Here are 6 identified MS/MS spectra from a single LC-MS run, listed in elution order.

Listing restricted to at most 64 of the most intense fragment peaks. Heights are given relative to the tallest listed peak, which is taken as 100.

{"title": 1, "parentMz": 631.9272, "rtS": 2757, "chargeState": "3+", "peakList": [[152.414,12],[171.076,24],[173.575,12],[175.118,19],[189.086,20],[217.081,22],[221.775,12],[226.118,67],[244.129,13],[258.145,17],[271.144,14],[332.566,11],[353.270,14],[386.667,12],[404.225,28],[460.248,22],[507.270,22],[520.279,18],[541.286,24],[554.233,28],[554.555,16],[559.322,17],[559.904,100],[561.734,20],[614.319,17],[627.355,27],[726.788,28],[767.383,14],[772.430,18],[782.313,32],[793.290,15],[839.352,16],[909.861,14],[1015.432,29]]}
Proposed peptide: TDPQNTDYEC(cam)EHGATR - 0.90
Annotated peaks:
175.118	y1
189.086	a2
217.081	b2
271.144	y5++
404.225	y4
541.286	y5
559.904	y14+++
561.734	y9++
726.788	y12++
782.313	y13-NH3++
839.352	y14++

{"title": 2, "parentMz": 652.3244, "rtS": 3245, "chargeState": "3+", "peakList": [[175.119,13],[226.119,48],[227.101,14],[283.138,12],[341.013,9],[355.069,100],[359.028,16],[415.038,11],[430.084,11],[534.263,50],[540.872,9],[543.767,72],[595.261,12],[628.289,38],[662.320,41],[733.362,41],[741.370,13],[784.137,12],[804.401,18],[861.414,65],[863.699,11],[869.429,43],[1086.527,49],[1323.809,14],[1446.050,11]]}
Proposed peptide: KEGSPELQPQGAAQGNTSR - 0.99
Annotated peaks:
175.119	y1
226.119	internal QP
227.101	internal PE
283.138	internal PQG
534.263	y5
543.767	y11++
628.289	b6
662.320	y6
733.362	y7
741.370	b7
804.401	y8
861.414	y9
869.429	b8
1086.527	y11

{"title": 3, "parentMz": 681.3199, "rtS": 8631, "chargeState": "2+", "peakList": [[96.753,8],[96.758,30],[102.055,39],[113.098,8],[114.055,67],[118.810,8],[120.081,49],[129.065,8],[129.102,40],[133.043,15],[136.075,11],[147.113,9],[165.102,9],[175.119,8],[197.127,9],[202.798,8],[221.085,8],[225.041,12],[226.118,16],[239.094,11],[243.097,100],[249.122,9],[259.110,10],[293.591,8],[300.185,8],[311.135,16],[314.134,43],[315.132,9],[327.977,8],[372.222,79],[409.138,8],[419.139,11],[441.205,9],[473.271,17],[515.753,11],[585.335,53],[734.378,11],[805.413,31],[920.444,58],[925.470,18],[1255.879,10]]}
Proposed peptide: (ac)-AEAQDAFNTPQK - 0.99
Annotated peaks:
102.055	immonium E
114.055	b1
120.081	immonium F
129.102	y1-H2O
147.113	y1
226.118	internal PQ
243.097	b2
314.134	b3
315.132	internal AQD
372.222	y3
441.205	internal NTPQ
473.271	y4
515.753	y9-H2O++
734.378	y6
805.413	y7
920.444	y8

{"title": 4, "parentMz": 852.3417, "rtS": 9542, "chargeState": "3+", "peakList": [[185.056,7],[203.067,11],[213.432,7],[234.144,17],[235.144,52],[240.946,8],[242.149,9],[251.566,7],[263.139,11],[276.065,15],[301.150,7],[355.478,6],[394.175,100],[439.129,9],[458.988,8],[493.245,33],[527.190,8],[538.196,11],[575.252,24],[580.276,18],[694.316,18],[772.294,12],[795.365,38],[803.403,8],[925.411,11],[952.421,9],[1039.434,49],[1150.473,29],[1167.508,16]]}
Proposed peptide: YVC(cam)DYANDC(cam)GGLQDETNSVC(cam)SK - 0.99
Annotated peaks:
234.144	y2
235.144	a2
242.149	internal LQ
263.139	b2
276.065	internal C(cam)D
301.150	internal NSV
394.175	y3
439.129	internal C(cam)DY
493.245	y4
538.196	b4
575.252	y10-H2O++
580.276	y5
694.316	y6
772.294	b6
795.365	y7
1039.434	y9
1150.473	y10-NH3

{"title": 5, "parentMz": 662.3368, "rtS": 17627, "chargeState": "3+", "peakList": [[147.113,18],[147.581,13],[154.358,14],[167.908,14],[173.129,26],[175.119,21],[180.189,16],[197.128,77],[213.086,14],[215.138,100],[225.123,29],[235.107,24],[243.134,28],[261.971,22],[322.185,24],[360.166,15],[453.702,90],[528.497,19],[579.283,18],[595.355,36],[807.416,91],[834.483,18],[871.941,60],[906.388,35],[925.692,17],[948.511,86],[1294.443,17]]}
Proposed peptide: ELEPIRIDLPDDQEFR - 0.90
Annotated peaks:
175.119	y1
213.086	internal PD
215.138	a2
225.123	b2-H2O
243.134	b2
322.185	y2
453.702	y7++
579.283	y4
595.355	internal PIRID
807.416	y13++
834.483	b7-NH3
871.941	y14++
906.388	y7
948.511	b8-H2O

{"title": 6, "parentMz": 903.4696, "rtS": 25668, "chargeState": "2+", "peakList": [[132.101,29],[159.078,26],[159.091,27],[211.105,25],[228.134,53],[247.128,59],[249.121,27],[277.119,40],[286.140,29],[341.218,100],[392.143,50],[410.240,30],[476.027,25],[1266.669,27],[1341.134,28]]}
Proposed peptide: VQLLSIWSADGLFEDL - 0.90
Annotated peaks:
132.101	y1
159.078	internal SA
159.091	immonium W
211.105	b2-NH3
228.134	b2
247.128	y2
249.121	internal FE-CO
277.119	internal FE
286.140	internal DGL
341.218	b3
392.143	internal FED
1266.669	b12-NH3

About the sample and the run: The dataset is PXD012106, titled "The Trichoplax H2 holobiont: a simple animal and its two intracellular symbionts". The biological source of the sample is Trichoplax sp. H2. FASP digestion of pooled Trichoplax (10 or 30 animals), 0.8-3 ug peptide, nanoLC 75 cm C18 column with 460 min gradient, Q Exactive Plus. Sample conditions: material: whole animals. Digestion: trypsin. Ions fragmented via HCD.